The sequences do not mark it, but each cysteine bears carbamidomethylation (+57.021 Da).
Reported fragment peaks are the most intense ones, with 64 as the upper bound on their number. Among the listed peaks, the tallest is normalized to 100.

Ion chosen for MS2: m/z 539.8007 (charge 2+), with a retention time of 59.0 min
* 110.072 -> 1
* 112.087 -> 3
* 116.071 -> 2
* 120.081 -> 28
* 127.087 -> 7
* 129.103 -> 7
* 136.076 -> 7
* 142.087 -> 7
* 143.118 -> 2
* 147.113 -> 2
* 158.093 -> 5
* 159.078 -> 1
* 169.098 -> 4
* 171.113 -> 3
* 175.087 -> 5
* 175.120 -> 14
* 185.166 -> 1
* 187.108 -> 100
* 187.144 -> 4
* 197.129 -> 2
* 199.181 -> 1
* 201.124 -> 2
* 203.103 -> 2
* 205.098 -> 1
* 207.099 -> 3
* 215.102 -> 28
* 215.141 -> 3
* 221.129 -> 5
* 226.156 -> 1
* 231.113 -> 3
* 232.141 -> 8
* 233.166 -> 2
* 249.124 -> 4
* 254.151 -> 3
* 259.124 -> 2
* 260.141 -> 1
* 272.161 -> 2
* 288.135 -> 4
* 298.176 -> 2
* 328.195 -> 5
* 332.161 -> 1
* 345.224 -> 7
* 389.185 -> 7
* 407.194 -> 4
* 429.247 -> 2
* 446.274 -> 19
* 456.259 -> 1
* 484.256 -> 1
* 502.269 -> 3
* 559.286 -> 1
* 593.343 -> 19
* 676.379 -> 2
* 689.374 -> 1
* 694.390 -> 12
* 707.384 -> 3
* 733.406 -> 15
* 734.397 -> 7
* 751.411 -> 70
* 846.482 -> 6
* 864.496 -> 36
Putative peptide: DVLGTFTIGR
Probability: 99%
Mods: none
Monoisotopic mass: 1077.5819 Da
Error: +4.6 ppm
Bond coverage: 8 of 9
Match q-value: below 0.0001
From protein: Tetratricopeptide repeat protein (HMPREF9195_01450, A0AA87TER6)
Measured neutral mass: 1077.587 Da
Order not fixed by the main ion series: D1-V2
Assignments: 112.087 imm. R-NH3; 120.081 imm. F; 143.118 internal-LG-CO; 158.093 y1-NH3; 159.078 internal-GT; 171.113 internal-LG; 175.120 y1; 187.108 a2; 187.144 internal-TI-CO; 197.129 internal-TI-H2O; 215.102 b2; 215.141 internal-TI; 221.129 internal-TF-CO; 231.113 internal-TF-H2O; 232.141 y2; 249.124 internal-TF; 254.151 internal-LGT-H2O; 272.161 internal-LGT; 328.195 y3-NH3; 345.224 y3; 407.194 internal-GTFT; 429.247 y4-NH3; 446.274 y4; 593.343 y5; 676.379 y6-H2O; 694.390 y6; 733.406 y7-H2O; 751.411 y7; 846.482 y8-H2O; 864.496 y8

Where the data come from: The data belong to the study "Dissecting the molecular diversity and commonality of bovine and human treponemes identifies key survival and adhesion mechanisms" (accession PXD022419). Recorded for this sample: material: cell pellet. The proteins were cleaved with trypsin. The data come from Q Exactive.